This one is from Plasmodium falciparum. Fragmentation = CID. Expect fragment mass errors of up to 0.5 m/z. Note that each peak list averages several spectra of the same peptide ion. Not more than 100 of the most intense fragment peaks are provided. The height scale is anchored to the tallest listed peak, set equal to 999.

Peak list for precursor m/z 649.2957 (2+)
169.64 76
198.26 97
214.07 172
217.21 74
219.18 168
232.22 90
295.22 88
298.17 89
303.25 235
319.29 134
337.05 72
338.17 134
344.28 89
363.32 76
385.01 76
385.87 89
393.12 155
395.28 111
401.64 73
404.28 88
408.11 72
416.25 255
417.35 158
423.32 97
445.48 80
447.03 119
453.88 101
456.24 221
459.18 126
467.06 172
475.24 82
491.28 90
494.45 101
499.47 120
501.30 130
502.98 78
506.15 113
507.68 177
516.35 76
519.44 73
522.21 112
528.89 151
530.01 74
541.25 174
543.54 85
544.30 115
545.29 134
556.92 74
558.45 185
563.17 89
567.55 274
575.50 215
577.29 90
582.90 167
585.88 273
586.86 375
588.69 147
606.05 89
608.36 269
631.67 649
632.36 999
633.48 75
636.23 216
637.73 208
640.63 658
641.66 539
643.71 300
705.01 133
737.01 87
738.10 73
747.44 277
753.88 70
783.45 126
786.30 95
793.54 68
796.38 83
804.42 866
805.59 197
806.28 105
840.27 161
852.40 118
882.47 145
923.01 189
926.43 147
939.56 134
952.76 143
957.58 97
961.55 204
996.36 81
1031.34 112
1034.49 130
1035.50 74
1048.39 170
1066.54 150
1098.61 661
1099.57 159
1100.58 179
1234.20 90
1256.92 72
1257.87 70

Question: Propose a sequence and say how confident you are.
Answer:
  AQFM[Oxidation]GDSELAGR 99%

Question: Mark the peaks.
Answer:
| m/z | ion |
|---|---|
| 232.22 | y2 |
| 303.25 | y3 |
| 319.29 | a3 |
| 416.25 | y4 |
| 545.29 | y5 |
| 632.36 | y6 |
| 633.48 | y6 13C |
| 640.63 | precursor-H2O²⁺ |
| 747.44 | y7 |
| 804.42 | y8 |
| 805.59 | y8 13C |
| 882.47 | b8 |
| 1048.39 | b10-H2O |
| 1066.54 | b10 |
| 1098.61 | y10 |
| 1099.57 | y10 13C |

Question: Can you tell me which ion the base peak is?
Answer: The signal at m/z 632.36 is annotated y6: the last 6 residues (SELAGR), charge 1+.

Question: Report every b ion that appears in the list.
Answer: b8 and b10.